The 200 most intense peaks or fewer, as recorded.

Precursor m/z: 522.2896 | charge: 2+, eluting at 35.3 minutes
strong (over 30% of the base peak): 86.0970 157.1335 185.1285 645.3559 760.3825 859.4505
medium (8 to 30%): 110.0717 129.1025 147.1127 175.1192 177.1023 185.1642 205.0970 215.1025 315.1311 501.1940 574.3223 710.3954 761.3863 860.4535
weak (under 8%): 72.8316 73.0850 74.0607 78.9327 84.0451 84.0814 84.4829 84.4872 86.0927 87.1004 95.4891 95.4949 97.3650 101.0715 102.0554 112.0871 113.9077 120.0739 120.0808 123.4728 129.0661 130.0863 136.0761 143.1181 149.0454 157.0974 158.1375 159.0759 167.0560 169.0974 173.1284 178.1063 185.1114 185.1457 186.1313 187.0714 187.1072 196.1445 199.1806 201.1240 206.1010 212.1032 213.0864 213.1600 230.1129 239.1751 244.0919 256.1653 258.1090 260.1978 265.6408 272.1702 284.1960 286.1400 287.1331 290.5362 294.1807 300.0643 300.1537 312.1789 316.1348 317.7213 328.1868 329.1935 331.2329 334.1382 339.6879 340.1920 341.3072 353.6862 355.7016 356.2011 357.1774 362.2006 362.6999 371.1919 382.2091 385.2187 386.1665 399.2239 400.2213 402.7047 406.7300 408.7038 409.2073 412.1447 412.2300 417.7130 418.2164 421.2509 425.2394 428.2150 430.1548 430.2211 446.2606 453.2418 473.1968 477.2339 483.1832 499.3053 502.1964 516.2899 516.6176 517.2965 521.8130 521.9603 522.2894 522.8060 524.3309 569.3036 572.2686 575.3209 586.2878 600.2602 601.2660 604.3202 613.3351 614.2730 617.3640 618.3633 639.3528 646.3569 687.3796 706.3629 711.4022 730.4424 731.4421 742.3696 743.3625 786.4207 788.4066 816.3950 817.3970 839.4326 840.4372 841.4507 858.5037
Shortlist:
1) ALVDAGADAIK - 0.99
Elemental formula: C45H78N12O16; Precursor error: -1.2 ppm; Backbone bonds with an ion: 9 of 10; From protein: Inosine-5'-monophosphate dehydrogenase (guaB, A1AZL0); Measured neutral mass: 1042.565 Da; Stretches of unproven order: A1-L2
Explained peaks:
mz,ion
84.0814,imm(K-NH3)
86.0970,imm(L/I)
87.1004,imm(L/I) 13C
129.1025,y1-H2O
130.0863,y1-NH3
147.1127,y1
157.1335,a2
158.1375,a2 13C
159.0759,internal DA-CO
185.1285,b2
185.1642,internal LV-CO
186.1313,b2 13C
187.0714,internal DA
187.1072,internal VD-CO
213.1600,internal LV
215.1025,internal VD
244.0919,internal DAG
260.1978,y2
284.1960,b3
286.1400,internal VDA
300.1537,internal DAI
315.1311,internal DAGA
316.1348,internal DAGA 13C
328.1868,internal LVD
331.2329,y3
371.1919,internal ADAI
399.2239,b4
446.2606,y4
517.2965,y5
522.2894,precursor++
574.3223,y6
575.3209,y6 13C
645.3559,y7
646.3569,y7 13C
742.3696,y8-H2O
743.3625,y8-NH3
760.3825,y8
761.3863,y8 13C
859.4505,y9
860.4535,y9 13C
Apparently also in the isolation window: AGEFDLVHR [z=2] - b2 129.0661, y1 175.1192, b3 258.1090, y2 312.1789, y4 524.3309, y5 639.3528, y6 786.4207

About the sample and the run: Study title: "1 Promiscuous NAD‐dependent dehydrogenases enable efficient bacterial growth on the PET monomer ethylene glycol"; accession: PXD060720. Organism(s): Paracoccus denitrificans SD1. The sample: material: cells. The proteins underwent trypsin digestion. Fragment spectra were generated by HCD and measured on Orbitrap Exploris 480.